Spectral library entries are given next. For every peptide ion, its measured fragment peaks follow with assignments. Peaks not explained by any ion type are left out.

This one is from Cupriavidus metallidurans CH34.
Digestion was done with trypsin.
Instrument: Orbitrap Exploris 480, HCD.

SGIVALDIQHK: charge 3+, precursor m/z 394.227
129.102 [100.0] (y1-H2O)
130.086 [38.7] (y1-NH3)
145.060 [27.6] (b2)
147.113 [46.0] (y1)
258.145 [29.1] (b3)
266.161 [28.6] (y2-H2O)
270.181 [26.6] (int GIV)
284.171 [61.8] (y2)
377.219 [19.6] (y6 2+)
525.313 [41.7] (y4)
640.340 [68.4] (y5)
753.422 [51.9] (y6)
824.461 [65.5] (y7)
P(correct): 0.99

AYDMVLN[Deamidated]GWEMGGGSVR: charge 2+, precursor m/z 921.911
175.119 [32.3] (y1)
207.111 [20.2] (a2)
244.129 [9.0] (int GSV)
346.142 [15.1] (int DMV)
350.134 [100.0] (b3)
475.262 [8.8] (y5)
481.174 [8.4] (b4)
532.284 [14.1] (y6)
663.325 [18.8] (y7)
792.359 [12.5] (y8)
978.442 [14.7] (y9)
1035.469 [43.7] (y10)
1150.491 [85.7] (y11)
1263.577 [79.7] (y12)
1362.644 [15.6] (y13)
P(correct): 0.99

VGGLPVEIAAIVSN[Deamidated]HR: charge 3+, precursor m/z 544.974
157.097 [43.8] (b2)
157.110 [5.0] (y1-H2O)
157.133 [10.0] (int IA-CO)
169.133 [77.7] (int PV-CO)
175.118 [31.2] (y1)
185.129 [10.3] (int IA)
197.128 [47.9] (int PV)
214.118 [84.2] (b3)
228.133 [6.6] (int GGL)
229.118 [7.2] (int VE)
243.136 [7.1] (int EI)
307.156 [6.2] (y5 2+)
312.178 [100.0] (y2)
326.170 [68.3] (int PVE)
385.208 [7.8] (int EIAA)
439.252 [23.8] (int LPVE)
510.295 [14.5] (int PVEIA)
514.239 [23.1] (y4)
581.329 [18.8] (int PVEIAA)
613.304 [44.1] (y5)
652.367 [12.0] (b7)
726.385 [24.5] (y6)
797.428 [49.5] (y7)
868.464 [66.7] (y8)
981.546 [30.2] (y9)
1110.593 [42.3] (y10)
1209.665 [10.0] (y11)
P(correct): 0.98

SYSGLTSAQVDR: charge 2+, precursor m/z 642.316
136.076 [25.2] (immonium Y)
175.120 [39.9] (y1)
223.107 [100.0] (a2)
240.136 [13.2] (int SGL-H2O)
251.102 [29.1] (b2)
258.145 [48.3] (int SGL)
389.216 [12.9] (y3)
675.337 [31.8] (y6)
776.390 [57.8] (y7)
946.497 [25.1] (y9)
1033.528 [57.2] (y10)
P(correct): 0.99

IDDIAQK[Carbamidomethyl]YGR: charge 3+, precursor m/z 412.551
175.119 [41.9] (y1)
201.124 [51.6] (a2)
229.118 [33.4] (b2)
231.062 [32.9] (int DD)
232.138 [18.4] (y2)
346.180 [19.5] (y5-NH3 2+)
390.213 [55.4] (y6 2+)
395.206 [37.7] (y3)
580.321 [49.1] (y4)
691.354 [26.7] (y5-NH3)
708.383 [63.0] (y5)
779.411 [100.0] (y6)
P(correct): 0.90